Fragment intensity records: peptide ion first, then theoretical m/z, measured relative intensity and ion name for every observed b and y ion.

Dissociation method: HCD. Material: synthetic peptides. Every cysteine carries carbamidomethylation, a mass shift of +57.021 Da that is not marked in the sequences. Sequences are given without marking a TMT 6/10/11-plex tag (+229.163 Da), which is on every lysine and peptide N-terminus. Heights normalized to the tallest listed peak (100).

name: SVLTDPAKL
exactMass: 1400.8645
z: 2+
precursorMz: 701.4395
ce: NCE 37
mz: [317.202,416.271,489.360,529.355,543.342,560.397,630.402,635.892,657.450,745.429,772.477,873.524,913.519,1085.677]
ab: [22,20,16,17,2,4,12,14,100,73,8,8,5,4]
assignment: ["b1","b2","y2","b3","y8²⁺","y3","b4","b8²⁺","y4","b5","y5","y6","b7","y8"]

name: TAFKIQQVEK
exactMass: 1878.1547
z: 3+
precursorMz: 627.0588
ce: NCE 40
mz: [331.218,376.276,402.255,453.794,505.318,510.336,549.323,574.366,604.387,638.395,665.927,687.929,732.445,739.461,752.450,774.979,860.504,906.581,973.588,1019.665,1147.724,1275.782,1374.851,1503.894]
ab: [60,98,60,94,100,46,50,70,74,82,24,28,64,26,44,36,84,24,56,12,12,12,6,4]
assignment: ["b1","y1","b2","b4²⁺","y2","b5²⁺","b3","b6²⁺","y3","b7²⁺","y7²⁺","b8²⁺","y4","y8²⁺","b9²⁺","y9²⁺","y5","b4","y6","b5","b6","b7","b8","b9"]

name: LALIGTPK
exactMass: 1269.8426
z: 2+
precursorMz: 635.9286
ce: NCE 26
mz: [343.254,376.276,414.291,473.328,527.375,574.376,631.398,640.460,697.481,744.482,798.529,857.566,928.603]
ab: [42,4,40,73,66,14,100,71,17,50,45,30,40]
assignment: ["b1","y1","b2","y2","b3","y3","y4","b4","b5","y5","b6","y6","y7"]

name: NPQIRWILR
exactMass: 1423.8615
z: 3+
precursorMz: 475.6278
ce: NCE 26
mz: [175.119,288.203,294.187,344.213,372.237,401.287,419.758,428.779,441.266]
ab: [100,14,5,69,3,18,42,5,4]
assignment: ["y1","y2","y4²⁺","b1","y5²⁺","y3","b5²⁺","y6²⁺","b2"]